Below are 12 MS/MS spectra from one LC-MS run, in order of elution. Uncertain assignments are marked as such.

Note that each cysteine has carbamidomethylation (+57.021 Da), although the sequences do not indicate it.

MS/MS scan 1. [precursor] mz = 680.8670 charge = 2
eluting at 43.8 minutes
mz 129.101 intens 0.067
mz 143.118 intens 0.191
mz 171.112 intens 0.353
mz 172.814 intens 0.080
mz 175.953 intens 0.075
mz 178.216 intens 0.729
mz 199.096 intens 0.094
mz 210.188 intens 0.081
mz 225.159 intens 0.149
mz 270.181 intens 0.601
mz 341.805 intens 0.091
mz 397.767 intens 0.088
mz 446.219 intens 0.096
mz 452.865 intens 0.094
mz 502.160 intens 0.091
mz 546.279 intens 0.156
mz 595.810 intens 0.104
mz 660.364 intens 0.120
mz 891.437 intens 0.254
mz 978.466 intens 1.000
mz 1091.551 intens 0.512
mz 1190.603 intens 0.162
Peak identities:
| m/z | ion |
|---|---|
| 660.364 | y5 |
| 891.437 | y7 |
| 446.219 | y7 2+ |
| 978.466 | y8 |
| 1091.551 | y9 |
| 546.279 | y9 2+ |
| 1190.603 | y10 |
| 595.810 | y10 2+ |
| 171.112 | b2 |
| 270.181 | b3 |
| 129.101 | y1-H2O |
| 143.118 | a2 |
Match: AVVISCAK(gg)DGVK [favoured] or AVVISCAKDGVK(gg) [outside chance]
The doubt is over which residue is modified.

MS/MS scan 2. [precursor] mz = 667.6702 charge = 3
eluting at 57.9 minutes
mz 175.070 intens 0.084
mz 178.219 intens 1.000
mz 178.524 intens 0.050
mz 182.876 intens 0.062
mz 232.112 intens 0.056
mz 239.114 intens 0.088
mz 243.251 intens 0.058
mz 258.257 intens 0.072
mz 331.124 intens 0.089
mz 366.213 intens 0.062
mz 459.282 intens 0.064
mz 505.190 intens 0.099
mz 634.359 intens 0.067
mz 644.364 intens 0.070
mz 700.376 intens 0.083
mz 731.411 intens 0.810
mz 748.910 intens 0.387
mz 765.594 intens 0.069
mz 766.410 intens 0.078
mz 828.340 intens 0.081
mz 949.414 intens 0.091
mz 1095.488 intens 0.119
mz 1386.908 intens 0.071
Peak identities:
| m/z | ion |
|---|---|
| 634.359 | y5 |
| 731.411 | y6 |
| 366.213 | y6 2+ |
| 700.376 | y11 2+ |
| 748.910 | y12 2+ |
| 175.070 | b2 |
| 505.190 | b5 |
| 828.340 | b8 |
| 331.124 | int. SQD |
| 766.410 | int. PPEK(gg)SI |
Match: SSSQDPPEK(gg)SIPICTLK [probable]

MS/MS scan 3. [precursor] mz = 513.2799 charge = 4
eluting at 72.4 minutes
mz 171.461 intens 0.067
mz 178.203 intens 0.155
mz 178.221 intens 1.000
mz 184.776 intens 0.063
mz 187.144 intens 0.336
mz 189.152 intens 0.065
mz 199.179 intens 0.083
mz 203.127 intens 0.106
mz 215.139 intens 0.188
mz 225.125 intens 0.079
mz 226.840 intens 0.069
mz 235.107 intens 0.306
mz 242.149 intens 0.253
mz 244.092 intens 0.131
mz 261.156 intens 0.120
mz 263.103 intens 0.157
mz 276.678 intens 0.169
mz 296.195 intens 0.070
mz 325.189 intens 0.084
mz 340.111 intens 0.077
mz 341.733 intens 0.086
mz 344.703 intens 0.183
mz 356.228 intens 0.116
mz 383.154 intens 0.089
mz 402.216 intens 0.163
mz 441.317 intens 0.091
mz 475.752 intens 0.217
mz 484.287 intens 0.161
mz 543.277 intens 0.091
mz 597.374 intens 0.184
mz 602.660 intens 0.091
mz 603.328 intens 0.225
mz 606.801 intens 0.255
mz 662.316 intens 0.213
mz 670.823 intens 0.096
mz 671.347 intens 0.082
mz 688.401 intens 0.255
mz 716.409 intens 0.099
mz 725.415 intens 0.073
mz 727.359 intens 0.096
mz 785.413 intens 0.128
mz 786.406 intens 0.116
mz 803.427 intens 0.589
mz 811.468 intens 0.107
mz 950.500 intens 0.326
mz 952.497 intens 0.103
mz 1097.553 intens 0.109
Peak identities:
| m/z | ion |
|---|---|
| 261.156 | y2 |
| 688.401 | y6 |
| 344.703 | y6 2+ |
| 803.427 | y7 |
| 402.216 | y7 2+ |
| 950.500 | y8 |
| 475.752 | y8 2+ |
| 1097.553 | y9 |
| 606.801 | y10 2+ |
| 670.823 | y11 2+ |
| 727.359 | y12 2+ |
| 242.149 | b2 |
| 484.287 | b3 |
| 597.374 | b4 |
| 952.497 | b15 2+ |
| 356.228 | y3-H2O |
| 785.413 | y7-H2O |
| 786.406 | y7-NH3 |
| 662.316 | y11-NH3 2+ |
| 225.125 | b2-NH3 |
| 235.107 | int. DF-CO |
| 244.092 | int. QD |
| 263.103 | int. DF |
Match: IQK(gg)LLQDFFN(deam)GKELNK [uncertain]

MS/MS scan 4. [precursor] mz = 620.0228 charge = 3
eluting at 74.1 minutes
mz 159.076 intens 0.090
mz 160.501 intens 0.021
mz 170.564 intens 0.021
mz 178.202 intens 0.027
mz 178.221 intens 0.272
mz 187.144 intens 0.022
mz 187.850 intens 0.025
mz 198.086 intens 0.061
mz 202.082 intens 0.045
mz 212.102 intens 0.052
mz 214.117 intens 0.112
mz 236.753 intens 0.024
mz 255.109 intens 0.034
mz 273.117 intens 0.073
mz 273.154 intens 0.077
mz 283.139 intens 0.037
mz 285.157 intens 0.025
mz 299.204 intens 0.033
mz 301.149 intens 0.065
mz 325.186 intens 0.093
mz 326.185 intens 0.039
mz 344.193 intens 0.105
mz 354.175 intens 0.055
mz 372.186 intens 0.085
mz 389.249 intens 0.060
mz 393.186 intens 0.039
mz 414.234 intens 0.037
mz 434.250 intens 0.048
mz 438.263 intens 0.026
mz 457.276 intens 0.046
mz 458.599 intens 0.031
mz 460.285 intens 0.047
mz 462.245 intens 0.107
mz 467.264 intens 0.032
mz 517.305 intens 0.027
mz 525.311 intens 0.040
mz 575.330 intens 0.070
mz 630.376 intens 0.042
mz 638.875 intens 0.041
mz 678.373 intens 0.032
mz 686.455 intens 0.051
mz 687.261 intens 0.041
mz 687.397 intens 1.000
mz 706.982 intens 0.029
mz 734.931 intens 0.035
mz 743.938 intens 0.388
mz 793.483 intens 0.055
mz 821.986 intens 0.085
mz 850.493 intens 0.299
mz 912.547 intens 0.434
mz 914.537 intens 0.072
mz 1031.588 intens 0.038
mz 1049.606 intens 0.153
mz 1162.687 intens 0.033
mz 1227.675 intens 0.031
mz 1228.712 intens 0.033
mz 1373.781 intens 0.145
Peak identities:
| m/z | ion |
|---|---|
| 389.249 | y2 |
| 460.285 | y3 |
| 686.455 | y5 |
| 912.547 | y7 |
| 1049.606 | y8 |
| 525.311 | y8 2+ |
| 1162.687 | y9 |
| 638.875 | y10 2+ |
| 1373.781 | y11 |
| 687.397 | y11 2+ |
| 743.938 | y12 2+ |
| 821.986 | y14 2+ |
| 850.493 | y15 2+ |
| 159.076 | b2 |
| 273.117 | b4 |
| 372.186 | b5 |
| 1031.588 | y8-H2O |
| 734.931 | y12-H2O 2+ |
| 198.086 | b3-H2O |
| 255.109 | b4-H2O |
| 354.175 | b5-H2O |
| 467.264 | b6-H2O |
| 344.193 | a5 |
| 202.082 | int. SGG |
| 212.102 | int. PN |
| 214.117 | int. GGV |
| 301.149 | int. SGGV |
| 325.186 | int. LPN |
| 462.245 | int. PNIH |
Match: ASGGVLPNIHPELLAK(gg)K [probable]

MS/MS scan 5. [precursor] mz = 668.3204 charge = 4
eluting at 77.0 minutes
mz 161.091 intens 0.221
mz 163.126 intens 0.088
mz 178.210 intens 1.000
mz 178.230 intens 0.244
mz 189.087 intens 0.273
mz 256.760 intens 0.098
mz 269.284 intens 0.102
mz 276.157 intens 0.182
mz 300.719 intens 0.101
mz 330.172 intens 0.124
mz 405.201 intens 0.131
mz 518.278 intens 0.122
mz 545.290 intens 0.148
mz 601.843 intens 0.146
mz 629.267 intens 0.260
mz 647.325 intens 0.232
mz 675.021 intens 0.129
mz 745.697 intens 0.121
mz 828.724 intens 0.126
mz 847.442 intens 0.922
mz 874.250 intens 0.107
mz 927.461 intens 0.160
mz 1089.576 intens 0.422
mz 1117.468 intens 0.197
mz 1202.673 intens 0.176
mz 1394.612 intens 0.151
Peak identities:
| m/z | ion |
|---|---|
| 276.157 | y2 |
| 405.201 | y3 |
| 518.278 | y4 |
| 647.325 | y5 |
| 847.442 | y7 |
| 1089.576 | y8 |
| 545.290 | y8 2+ |
| 1202.673 | y9 |
| 601.843 | y9 2+ |
| 927.461 | y14 2+ |
| 189.087 | b2 |
| 161.091 | a2 |
Match: STFQSHEPEFDYLK(gg)SLEIEEK [probable]

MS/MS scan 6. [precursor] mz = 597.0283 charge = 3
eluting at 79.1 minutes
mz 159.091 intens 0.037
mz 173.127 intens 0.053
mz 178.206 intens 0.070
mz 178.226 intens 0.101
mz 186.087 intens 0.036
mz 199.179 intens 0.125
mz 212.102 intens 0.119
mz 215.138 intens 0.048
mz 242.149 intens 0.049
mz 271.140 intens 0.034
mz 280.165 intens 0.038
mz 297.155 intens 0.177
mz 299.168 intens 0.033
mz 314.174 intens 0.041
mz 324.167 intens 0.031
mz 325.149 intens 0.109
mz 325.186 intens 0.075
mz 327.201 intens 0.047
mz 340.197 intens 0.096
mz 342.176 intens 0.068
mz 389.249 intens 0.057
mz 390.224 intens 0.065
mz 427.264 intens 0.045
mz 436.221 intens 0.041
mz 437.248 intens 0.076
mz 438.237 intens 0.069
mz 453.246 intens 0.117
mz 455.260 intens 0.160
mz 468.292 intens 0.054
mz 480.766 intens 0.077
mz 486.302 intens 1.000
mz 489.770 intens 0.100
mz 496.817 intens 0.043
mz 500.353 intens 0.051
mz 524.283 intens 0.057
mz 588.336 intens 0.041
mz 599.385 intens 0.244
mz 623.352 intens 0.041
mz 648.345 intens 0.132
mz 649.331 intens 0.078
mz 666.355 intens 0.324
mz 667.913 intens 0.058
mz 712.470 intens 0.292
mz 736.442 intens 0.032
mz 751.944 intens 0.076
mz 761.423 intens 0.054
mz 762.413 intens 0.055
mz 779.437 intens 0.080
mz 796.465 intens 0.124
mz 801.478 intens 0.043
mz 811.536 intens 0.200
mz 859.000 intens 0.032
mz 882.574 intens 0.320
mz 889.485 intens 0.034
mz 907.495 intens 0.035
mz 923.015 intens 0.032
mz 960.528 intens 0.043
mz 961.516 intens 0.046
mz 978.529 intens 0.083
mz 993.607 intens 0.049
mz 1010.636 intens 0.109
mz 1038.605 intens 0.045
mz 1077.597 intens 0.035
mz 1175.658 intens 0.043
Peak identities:
| m/z | ion |
|---|---|
| 389.249 | y2 |
| 486.302 | y3 |
| 599.385 | y4 |
| 712.470 | y5 |
| 811.536 | y6 |
| 882.574 | y7 |
| 1010.636 | y8 |
| 667.913 | y11 2+ |
| 186.087 | b2 |
| 342.176 | b4 |
| 455.260 | b5 |
| 666.355 | b7 |
| 779.437 | b8 |
| 907.495 | b9 |
| 978.529 | b10 |
| 1077.597 | b11 |
| 468.292 | y3-H2O |
| 993.607 | y8-NH3 |
| 324.167 | b4-H2O |
| 325.149 | b4-NH3 |
| 437.248 | b5-H2O |
| 438.237 | b5-NH3 |
| 648.345 | b7-H2O |
| 649.331 | b7-NH3 |
| 761.423 | b8-H2O |
| 762.413 | b8-NH3 |
| 889.485 | b9-H2O |
| 960.528 | b10-H2O |
| 961.516 | b10-NH3 |
| 427.264 | a5 |
| 212.102 | int. PN |
| 242.149 | int. IQ |
| 299.168 | int. QAV |
| 325.186 | int. LPN |
| 327.201 | int. GGVL |
| 340.197 | int. PK(gg) |
| 453.246 | int. PNIQ |
| 524.283 | int. PNIQA |
| 623.352 | int. PNIQAV |
Match: QGGVLPNIQAVLLPK(gg)K [secure]

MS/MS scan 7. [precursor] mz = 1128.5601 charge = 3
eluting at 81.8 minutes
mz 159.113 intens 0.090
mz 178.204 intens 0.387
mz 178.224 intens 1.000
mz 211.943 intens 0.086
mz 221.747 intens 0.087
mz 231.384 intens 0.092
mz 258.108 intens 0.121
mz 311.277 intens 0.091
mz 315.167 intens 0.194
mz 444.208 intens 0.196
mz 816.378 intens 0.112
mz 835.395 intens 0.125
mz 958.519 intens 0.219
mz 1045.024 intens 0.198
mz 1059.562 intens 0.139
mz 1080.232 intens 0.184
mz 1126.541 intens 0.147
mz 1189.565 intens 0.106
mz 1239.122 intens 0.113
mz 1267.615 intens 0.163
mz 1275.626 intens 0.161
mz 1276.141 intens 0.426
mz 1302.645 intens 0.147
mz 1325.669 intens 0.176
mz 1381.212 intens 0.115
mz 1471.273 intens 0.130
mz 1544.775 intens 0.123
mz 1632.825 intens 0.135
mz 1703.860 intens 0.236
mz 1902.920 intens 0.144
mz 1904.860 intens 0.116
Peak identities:
| m/z | ion |
|---|---|
| 958.519 | y10 |
| 1059.562 | y11 |
| 1302.645 | y13 |
| 1544.775 | y14 |
| 1902.920 | y18 |
| 1045.024 | y20 2+ |
| 1126.541 | y21 2+ |
| 1275.626 | y24 2+ |
| 315.167 | b3 |
| 444.208 | b4 |
| 816.378 | b7-H2O |
| 159.113 | a2 |
Match: SVQEYQVGQLYSVAEASK(gg)NETGGGEGIEVLK [probable]

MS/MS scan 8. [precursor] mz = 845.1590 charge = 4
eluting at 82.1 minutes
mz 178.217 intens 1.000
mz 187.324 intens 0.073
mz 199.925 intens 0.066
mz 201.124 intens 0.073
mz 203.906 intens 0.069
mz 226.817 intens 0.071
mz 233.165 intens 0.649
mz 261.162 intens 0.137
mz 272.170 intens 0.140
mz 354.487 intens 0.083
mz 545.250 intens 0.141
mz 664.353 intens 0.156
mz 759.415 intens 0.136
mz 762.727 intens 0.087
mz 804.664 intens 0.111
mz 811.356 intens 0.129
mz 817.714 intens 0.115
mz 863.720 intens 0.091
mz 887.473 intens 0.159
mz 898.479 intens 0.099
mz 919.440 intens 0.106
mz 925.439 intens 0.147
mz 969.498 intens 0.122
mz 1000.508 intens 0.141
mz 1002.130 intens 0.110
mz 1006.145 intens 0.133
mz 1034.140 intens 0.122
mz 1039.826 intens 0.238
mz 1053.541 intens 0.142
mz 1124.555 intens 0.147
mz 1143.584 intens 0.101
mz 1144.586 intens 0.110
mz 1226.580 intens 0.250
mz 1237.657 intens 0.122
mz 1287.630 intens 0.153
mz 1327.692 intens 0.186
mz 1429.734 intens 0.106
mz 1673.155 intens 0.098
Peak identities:
| m/z | ion |
|---|---|
| 545.250 | y5 |
| 811.356 | y7 |
| 1124.555 | y10 |
| 817.714 | y21 3+ |
| 925.439 | y23 3+ |
| 1006.145 | y25 3+ |
| 1039.826 | y26 3+ |
| 261.162 | b2 |
| 1237.657 | b10 |
| 233.165 | a2 |
Match: FITEIWHPNVDK(gg)N(deam)GDVCISILHEPGEDK [favoured] or FITEIWHPN(deam)VDK(gg)NGDVCISILHEPGEDK [outside chance]

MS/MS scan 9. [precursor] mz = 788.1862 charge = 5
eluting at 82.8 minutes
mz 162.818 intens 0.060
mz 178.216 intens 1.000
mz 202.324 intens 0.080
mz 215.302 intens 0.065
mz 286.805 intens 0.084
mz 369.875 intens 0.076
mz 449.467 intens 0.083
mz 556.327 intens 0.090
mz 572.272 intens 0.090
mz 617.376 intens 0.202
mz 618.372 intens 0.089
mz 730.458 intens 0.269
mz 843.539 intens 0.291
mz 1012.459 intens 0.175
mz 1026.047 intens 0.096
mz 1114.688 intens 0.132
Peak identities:
| m/z | ion |
|---|---|
| 617.376 | y4 |
| 730.458 | y5 |
| 843.539 | y6 |
| 1114.688 | y9 |
| 572.272 | b4 |
Match: K(gg)EAESCDCLQGFQLTHSLGGGTGSGMGTLLISK(gg)IR [outside chance] or K(gg)EAESCDCLQGFQLTHSLGGGTGSGMGTLLLSK(gg)IR [outside chance]
Mass alone cannot separate the I and L versions.

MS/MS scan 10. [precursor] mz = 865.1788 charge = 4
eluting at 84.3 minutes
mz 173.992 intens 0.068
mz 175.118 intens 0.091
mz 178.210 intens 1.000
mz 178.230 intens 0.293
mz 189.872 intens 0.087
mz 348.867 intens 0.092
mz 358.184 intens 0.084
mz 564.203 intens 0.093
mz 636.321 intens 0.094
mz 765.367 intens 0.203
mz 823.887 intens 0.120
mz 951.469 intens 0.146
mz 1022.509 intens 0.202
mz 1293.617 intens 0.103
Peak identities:
| m/z | ion |
|---|---|
| 175.118 | y1 |
| 636.321 | y4 |
| 765.367 | y5 |
| 951.469 | y7 |
| 1022.509 | y8 |
| 823.887 | b15 2+ |
Match: TPGRPTSSQSYEQNIK(gg)QIGTFASVEQFWR selected as M+1 [uncertain]

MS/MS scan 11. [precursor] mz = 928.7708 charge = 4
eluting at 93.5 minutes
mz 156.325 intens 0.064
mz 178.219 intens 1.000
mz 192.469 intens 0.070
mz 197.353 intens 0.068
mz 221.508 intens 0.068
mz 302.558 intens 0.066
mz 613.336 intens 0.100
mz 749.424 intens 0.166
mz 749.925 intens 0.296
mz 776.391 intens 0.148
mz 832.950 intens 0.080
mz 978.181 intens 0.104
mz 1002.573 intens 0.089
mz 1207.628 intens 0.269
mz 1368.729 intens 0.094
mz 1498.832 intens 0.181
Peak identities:
| m/z | ion |
|---|---|
| 613.336 | y7 |
| 1002.573 | y10 |
| 1498.832 | b12 |
| 749.925 | b12 2+ |
| 1368.729 | b11-NH3 |
Match: EVIELPVK(gg)HPELFEALGIAQPKGVLLYGPPGTGK selected as M+1 [uncertain] or EVIELPVKHPELFEALGIAQPK(gg)GVLLYGPPGTGK selected as M+1 [outside chance]
The doubt is over which residue is modified.

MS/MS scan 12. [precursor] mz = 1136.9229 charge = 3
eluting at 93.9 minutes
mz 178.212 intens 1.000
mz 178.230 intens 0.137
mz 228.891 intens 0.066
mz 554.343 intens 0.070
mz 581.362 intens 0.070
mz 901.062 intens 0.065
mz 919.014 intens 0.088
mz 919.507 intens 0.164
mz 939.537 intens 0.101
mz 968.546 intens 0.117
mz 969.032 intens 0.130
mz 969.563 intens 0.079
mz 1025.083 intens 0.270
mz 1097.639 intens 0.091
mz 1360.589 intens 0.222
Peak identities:
| m/z | ion |
|---|---|
| 1360.589 | y12 |
| 581.362 | b5 |
| 939.537 | b9 |
| 1097.639 | b11 |
| 919.014 | b17 2+ |
| 968.546 | b18 2+ |
| 1025.083 | b19 2+ |
Match: KPLLESGTLGTK(gg)GNVQVVIPFLTESYSSSQD [uncertain] or K(gg)PLLESGTLGTKGNVQVVIPFLTESYSSSQD [outside chance]
The doubt is over which residue is modified.

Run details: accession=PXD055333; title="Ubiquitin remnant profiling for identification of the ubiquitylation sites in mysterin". This sample is of Homo sapiens origin. Recorded for this sample: strain: HEK293T; material: cells; genotype: mysterin ATPase mutant (K2426A/K2775A) overexpression; extract: K-ε-GG ubiquitin remnant peptide enrichment. Protease: trypsin. Mass spectrometer: Orbitrap Fusion Lumos. Fragmentation method: HCD.